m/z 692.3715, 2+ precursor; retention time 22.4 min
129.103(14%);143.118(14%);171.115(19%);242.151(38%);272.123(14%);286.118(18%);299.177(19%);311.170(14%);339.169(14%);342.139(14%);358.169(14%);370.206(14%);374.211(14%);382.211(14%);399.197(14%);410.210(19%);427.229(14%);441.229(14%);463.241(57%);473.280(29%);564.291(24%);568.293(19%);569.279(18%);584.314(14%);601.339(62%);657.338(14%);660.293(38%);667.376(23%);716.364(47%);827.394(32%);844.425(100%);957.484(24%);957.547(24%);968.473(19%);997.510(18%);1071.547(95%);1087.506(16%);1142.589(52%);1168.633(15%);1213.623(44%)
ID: AVAANIQDQGLQR (confidence 99%)
Matched intensity: 55%
Precursor neutral mass: 1382.728 Da
Order not fixed by the main ion series: A1-V2, L11-R13
Ions assigned: 143.118 is a2 | 171.115 is b2 | 242.151 is b3 | 370.206 is internal-AANI | 427.229 is b5 | 473.280 is y4 | 584.314 is y5-NH3 | 601.339 is y5 | 716.364 is y6 | 827.394 is y7-NH3 | 844.425 is y7 | 968.473 is b10 | 1071.547 is y9 | 1142.589 is y10 | 1213.623 is y11

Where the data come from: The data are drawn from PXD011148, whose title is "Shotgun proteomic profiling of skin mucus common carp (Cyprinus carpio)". The sample derives from Cyprinus carpio. Digestion was done with trypsin. The instrument in this experiment was TripleTOF 5600.